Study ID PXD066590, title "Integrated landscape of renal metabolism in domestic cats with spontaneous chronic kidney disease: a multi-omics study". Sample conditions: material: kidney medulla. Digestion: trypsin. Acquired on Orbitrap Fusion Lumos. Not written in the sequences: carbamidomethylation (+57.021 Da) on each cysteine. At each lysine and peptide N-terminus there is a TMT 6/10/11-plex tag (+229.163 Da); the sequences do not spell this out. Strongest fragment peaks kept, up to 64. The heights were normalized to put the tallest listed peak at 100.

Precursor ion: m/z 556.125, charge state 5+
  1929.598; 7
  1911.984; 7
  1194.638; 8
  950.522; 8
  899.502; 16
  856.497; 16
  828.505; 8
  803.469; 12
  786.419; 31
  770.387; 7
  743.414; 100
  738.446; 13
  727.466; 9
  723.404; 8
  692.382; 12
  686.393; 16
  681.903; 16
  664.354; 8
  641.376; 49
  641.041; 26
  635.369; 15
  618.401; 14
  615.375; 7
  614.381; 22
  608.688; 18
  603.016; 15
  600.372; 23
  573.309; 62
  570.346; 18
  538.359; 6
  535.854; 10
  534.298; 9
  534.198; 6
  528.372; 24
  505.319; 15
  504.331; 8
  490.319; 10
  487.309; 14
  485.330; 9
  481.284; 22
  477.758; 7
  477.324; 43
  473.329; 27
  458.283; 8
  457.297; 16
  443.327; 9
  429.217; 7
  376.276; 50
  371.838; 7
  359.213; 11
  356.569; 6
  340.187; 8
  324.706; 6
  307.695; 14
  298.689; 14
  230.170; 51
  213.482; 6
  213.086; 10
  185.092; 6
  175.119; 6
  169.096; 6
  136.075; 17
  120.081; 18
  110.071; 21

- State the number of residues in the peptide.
  It has 21 residues.

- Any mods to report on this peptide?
  Nope.

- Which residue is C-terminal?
  K, lysine.

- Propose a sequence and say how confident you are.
  EVDIGIPDATGRLEILQIHTK [almost certain, 99%]

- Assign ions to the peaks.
  110.071 = imm(H), 185.092 = int(PD-CO), 213.086 = int(PD), 230.170 = intact tag, 298.689 = y3-H2O++, 307.695 = y3++, 359.213 = b1+, 376.276 = y1+, 458.283 = b2+, 477.324 = y2+, 570.346 = y13+++, 573.309 = b3+, 608.688 = y14+++, 614.381 = y3+, 641.041 = y15+++, 641.376 = y15+++ M+1, 686.393 = b4+, 727.466 = y4+, 743.414 = b5+, 828.505 = a6+, 856.497 = b6+

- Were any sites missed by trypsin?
  The chain stayed uncut after R12, which makes 1.